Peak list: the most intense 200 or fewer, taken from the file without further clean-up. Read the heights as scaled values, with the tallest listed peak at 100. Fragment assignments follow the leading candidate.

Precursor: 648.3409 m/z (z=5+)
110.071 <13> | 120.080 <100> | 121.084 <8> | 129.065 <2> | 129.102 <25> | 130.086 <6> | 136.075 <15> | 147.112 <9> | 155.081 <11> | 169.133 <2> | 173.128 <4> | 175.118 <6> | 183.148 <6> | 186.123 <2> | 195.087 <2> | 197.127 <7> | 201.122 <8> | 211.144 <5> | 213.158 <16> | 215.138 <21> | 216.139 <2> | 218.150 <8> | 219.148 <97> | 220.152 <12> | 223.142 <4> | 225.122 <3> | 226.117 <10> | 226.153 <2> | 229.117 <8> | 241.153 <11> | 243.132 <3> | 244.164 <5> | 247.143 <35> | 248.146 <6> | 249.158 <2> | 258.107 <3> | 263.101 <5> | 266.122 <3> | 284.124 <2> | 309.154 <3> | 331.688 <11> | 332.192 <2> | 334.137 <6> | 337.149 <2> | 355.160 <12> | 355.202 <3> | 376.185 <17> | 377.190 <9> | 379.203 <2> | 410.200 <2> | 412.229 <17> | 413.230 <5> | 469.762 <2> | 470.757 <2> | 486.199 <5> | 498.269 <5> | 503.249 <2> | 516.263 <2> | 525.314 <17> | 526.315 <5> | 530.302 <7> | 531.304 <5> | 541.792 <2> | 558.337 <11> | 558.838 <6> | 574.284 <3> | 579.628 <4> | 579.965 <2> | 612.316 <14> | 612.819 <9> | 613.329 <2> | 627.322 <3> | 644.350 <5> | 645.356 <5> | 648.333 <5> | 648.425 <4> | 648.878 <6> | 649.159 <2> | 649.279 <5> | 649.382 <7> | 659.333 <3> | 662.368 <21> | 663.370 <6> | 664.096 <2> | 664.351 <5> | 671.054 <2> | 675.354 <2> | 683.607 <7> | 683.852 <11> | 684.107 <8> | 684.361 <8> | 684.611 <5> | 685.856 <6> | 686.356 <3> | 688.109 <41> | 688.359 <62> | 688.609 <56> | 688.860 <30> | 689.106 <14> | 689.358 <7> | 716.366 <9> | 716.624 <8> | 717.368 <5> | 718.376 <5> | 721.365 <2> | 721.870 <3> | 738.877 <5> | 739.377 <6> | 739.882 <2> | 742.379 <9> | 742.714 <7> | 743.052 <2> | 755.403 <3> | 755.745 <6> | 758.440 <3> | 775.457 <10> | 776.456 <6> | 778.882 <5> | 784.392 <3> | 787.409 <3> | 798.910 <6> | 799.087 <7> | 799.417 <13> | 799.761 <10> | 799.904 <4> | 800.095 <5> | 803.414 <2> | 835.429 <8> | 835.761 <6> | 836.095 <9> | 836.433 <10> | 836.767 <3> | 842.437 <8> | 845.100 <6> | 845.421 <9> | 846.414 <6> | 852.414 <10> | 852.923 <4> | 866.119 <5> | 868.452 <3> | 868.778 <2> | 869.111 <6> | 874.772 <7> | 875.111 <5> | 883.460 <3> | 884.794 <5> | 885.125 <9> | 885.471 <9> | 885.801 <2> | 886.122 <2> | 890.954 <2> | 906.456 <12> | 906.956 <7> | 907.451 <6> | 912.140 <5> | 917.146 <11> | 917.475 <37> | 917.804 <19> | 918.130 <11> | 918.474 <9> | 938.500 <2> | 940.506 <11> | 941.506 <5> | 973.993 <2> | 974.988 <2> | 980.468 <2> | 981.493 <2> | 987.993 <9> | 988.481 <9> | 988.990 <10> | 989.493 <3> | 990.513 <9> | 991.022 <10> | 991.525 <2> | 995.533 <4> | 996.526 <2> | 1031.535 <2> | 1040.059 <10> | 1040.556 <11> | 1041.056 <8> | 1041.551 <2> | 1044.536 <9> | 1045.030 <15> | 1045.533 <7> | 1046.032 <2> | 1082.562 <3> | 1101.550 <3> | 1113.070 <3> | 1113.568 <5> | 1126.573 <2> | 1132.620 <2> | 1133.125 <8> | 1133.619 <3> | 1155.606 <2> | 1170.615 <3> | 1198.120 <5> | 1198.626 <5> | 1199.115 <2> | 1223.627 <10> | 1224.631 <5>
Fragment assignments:
  147.112 y1
  218.150 y2
  355.202 y3
  412.229 y4
  525.314 y5
  662.368 y6
  331.688 y6 2+
  775.457 y7
  938.500 y8
  469.762 y8 2+
  995.533 y9
  498.269 y9 2+
  1082.562 y10
  541.792 y10 2+
  738.877 y14 2+
  990.513 y18 2+
  1040.059 y19 2+
  1132.620 y21 2+
  755.403 y21 3+
  1198.120 y22 2+
  799.087 y22 3+
  884.794 y25 3+
  917.146 y26 3+
  247.143 b2
  376.185 b3
  129.102 y1-H2O
  130.086 y1-NH3
  201.122 y2-NH3
  645.356 y6-NH3
  758.440 y7-NH3
  803.414 y15-H2O 2+
  1031.535 y19-NH3 2+
  721.365 b14-NH3 2+
  798.910 b15-H2O 2+
  799.417 b15-NH3 2+
  1113.070 b21-H2O 2+
  1113.568 b21-NH3 2+
  1223.627 b23-NH3 2+
  219.148 a2
  129.065 GA internal
  155.081 PG internal
  183.148 LP-CO internal
  186.123 GK internal
  195.087 GH internal
  211.144 LP internal
  215.138 EL-CO internal
  225.122 EL-H2O internal
  226.117 PGA internal
  229.117 VE internal
  243.132 EL internal
  258.107 GAE internal
  266.122 GHA internal
  355.160 PGAE internal
  379.203 IGHA internal
  486.199 PGAEM internal
  110.071 immonium H
  120.080 immonium F
  136.075 immonium Y
  121.084 immonium F M+1
  216.139 EL-CO internal M+1
  220.152 a2 M+1
  248.146 b2 M+1
  332.192 y6 2+ M+1
  377.190 b3 M+1
  413.230 y4 M+1
  526.315 y5 M+1
  663.370 y6 M+1
  721.870 b14-NH3 2+ M+1
  739.377 y14 2+ M+1
  739.882 y14 2+ M+2
  776.456 y7 M+1
  885.125 y25 3+ M+1
  991.022 y18 2+ M+1
  991.525 y18 2+ M+2
  1040.556 y19 2+ M+1
  1041.056 y19 2+ M+2
  1041.551 y19 2+ M+3
  1198.626 y22 2+ M+1
Proposed sequence: FVELPGAEMGKVTVRFPPEASGYLHIGHAK (confidence 99%)
Formula: C149H229N39O40S; Error: -3.8 ppm; Matched intensity: 46%; From protein: Bifunctional glutamate/proline--tRNA ligase (EPRS1, P07814); Protein positions: 187-216; Species: Homo sapiens; Precursor neutral mass: 3236.668 Da; Residues the ladder does not order: F1-V2, G6-E8, G10-K11, T13-F16, P17-A20

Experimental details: The sample originates from Homo sapiens. Digestion was done with trypsin. Fragmentation technique: HCD.